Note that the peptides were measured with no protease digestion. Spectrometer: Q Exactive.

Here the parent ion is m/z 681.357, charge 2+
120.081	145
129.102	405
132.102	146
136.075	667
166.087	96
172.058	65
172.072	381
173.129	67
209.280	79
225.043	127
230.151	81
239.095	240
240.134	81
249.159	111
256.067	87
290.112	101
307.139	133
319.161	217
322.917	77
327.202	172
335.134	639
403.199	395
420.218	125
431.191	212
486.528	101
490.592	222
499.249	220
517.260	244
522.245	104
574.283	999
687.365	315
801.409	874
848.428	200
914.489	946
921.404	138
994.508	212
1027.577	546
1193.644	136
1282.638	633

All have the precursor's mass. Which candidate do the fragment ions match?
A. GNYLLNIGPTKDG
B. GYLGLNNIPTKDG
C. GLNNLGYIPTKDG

GNYLLNIGPTKDG, choice A.

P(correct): 99%
Fragment assignments:
ion	m/z
y3	319.161
y5	517.260
y6	574.283
y7	687.365
y8	801.409
y9	914.489
y10	1027.577
b2	172.072
b3	335.134
y5-H2O	499.249
b4-NH3	431.191
a3	307.139
TK internal	230.151
PTK internal	327.202
Y immonium	136.075